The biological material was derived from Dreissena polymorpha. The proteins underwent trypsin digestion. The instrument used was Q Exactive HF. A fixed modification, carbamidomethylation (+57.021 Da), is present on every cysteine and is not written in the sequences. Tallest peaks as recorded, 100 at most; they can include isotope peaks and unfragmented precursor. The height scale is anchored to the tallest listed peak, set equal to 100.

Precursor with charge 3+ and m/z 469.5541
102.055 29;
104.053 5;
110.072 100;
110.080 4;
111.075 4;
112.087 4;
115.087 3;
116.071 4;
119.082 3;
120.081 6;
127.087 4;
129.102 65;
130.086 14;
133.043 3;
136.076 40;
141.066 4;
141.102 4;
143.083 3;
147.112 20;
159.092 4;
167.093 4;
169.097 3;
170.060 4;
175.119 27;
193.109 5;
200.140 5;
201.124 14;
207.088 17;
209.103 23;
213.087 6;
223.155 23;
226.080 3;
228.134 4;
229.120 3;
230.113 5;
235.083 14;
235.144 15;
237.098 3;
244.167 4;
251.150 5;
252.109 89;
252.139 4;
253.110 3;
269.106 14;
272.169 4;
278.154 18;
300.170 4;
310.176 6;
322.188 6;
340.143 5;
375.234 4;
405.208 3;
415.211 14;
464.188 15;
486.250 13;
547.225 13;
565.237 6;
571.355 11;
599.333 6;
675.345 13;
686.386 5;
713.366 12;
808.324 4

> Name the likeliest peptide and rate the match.
HNPDTENLAHMK
Certainty: 99%
Other candidates: none in contention

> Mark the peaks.
immonium E (102.06); immonium M (104.05); immonium H (110.07); immonium H isotope (111.08); y1-H2O (129.10); y1-NH3 (130.09); y1 (147.11); internal NL-CO (200.14); internal AH (209.10); internal PD (213.09); internal NL (228.13); b2-NH3 (235.08); b2 (252.11); b2 isotope (253.11); internal HM (269.11); y2 (278.15); y5 2+ (300.17); internal LAH (322.19); internal AHM (340.14); y3 (415.21); b4 (464.19); y4 (486.25); b5-H2O (547.23); b5 (565.24); y5 (599.33); y6 (713.37); b7 (808.32)

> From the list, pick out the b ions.
b2, b4, b5 and b7.

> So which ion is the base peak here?
The signal at m/z 110.072 corresponds to immonium H, namely the immonium ion of histidine.

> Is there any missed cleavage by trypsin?
No site was missed.

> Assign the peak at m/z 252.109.
What appears at m/z 252.109 is b2, namely the first 2 residues (HN), charge 1+.